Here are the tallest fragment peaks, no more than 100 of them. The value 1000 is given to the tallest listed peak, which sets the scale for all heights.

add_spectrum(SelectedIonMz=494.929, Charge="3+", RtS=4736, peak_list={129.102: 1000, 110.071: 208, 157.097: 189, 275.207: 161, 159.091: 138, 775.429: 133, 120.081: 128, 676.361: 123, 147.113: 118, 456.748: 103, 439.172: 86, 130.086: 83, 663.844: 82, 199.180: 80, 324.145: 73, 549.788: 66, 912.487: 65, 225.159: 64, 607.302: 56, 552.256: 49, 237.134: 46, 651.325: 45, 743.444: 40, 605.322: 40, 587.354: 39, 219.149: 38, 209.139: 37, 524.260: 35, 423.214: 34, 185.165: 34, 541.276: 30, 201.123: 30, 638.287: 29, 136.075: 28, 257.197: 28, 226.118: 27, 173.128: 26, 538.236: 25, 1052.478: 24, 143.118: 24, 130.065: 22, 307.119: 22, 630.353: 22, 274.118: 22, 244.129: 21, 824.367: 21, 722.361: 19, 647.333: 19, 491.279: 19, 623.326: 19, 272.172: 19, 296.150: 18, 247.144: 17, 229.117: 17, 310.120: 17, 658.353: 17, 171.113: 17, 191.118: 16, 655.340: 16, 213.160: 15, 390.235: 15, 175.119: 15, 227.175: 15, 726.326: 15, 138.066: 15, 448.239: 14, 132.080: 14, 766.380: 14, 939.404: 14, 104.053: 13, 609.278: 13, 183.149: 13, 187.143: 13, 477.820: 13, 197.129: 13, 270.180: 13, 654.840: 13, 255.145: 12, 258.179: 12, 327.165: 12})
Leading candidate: [Carbamyl]-ILDWHVANTDKK (almost certain, 99%)
Modifications: carbamylation on the N-terminus; Molecular formula: C66H103N19O20; Monoisotopic mass: 1481.7627 Da; From protein: Transaldolase (TALDO1, P37837); Protein positions: 193-204; Order not shown by the fragments: none
Annotated peaks: 110.07 = immonium H | 129.10 = a1 | 130.09 = y1-NH3 | 143.12 = VA-CO internal | 147.11 = y1 | 157.10 = b1 | 159.09 = immonium W | 171.11 = VA internal | 201.12 = LD-CO internal | 209.14 = HV-CO internal | 229.12 = LD internal | 237.13 = HV internal | 244.13 = DK internal | 257.20 = y2-H2O | 258.18 = y2-NH3 | 270.18 = b2 | 275.21 = y2 | 296.15 = WH-CO internal | 324.15 = WH internal | 390.24 = y3 | 423.21 = WHV internal | 439.17 = DWH internal | 448.24 = y8-NH3^2+ | 456.75 = y8^2+ | 491.28 = y4 | 538.24 = DWHV internal | 541.28 = y9-NH3^2+ | 549.79 = y9^2+ | 552.26 = LDWH internal | 605.32 = y5 | 607.30 = y10^2+ | 654.84 = y11-H2O^2+ | 655.34 = y11-H2O^2+ 13C | 658.35 = y6-H2O | 663.84 = y11^2+ | 676.36 = y6 | 775.43 = y7 | 912.49 = y8

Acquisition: The sample material stems from Homo sapiens. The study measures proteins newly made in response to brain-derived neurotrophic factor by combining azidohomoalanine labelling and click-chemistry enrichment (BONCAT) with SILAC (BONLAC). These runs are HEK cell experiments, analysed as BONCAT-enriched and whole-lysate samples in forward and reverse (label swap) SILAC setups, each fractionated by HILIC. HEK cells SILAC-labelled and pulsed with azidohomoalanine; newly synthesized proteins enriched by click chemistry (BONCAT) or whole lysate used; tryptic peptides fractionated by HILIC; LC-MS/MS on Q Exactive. Recorded for this sample: material: cultured cells; fraction: HILIC fraction 10. Digestion was done with trypsin. Frag. method: HCD.